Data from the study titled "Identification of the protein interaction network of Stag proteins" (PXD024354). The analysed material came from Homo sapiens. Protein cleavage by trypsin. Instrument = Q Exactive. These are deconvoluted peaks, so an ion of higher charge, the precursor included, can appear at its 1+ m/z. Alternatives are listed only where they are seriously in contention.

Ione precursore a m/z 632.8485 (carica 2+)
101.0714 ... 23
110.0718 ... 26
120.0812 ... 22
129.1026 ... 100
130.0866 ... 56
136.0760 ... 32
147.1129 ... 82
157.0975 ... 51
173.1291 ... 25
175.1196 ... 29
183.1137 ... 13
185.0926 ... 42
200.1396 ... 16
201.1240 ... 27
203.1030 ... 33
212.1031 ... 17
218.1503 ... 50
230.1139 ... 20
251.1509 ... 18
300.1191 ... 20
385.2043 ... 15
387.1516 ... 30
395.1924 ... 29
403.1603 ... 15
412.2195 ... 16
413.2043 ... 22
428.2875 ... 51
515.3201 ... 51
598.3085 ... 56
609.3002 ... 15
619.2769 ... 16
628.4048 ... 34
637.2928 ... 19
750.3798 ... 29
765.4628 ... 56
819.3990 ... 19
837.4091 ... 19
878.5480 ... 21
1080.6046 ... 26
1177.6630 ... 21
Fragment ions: Imm-H = 110.0718, y1-H2O = 129.1026, y1-NH3 = 130.0866, y1 = 147.1129, a2 = 157.0975, b2 = 185.0926, y2-H2O = 200.1396, y2-NH3 = 201.1240, y2 = 218.1503, internal-LH = 251.1509, internal-PSD = 300.1191, b4 = 387.1516, internal-PSDL = 413.2043, y4 = 428.2875, y5 = 515.3201, a6 = 609.3002, y6 = 628.4048, b6 = 637.2928, b7 = 750.3798, y7 = 765.4628, b8-H2O = 819.3990, b8 = 837.4091, y8 = 878.5480, y10 = 1080.6046, y11 = 1177.6630
Match: SPSDLHISPLAK
Estimated confidence: 0.99
Modifications: none | Formula: C56H93N15O18 | Calculated mass: 1263.6823 Da | Explained intensity: 71% | Cleavages seen: 9 of 11 | Source protein: Protein Wiz (WIZ, O95785) | Protein positions: 1127-1138 | Precursor neutral mass: 1263.682 Da | Order not fixed by the main ion series: S3-D4, P9-L10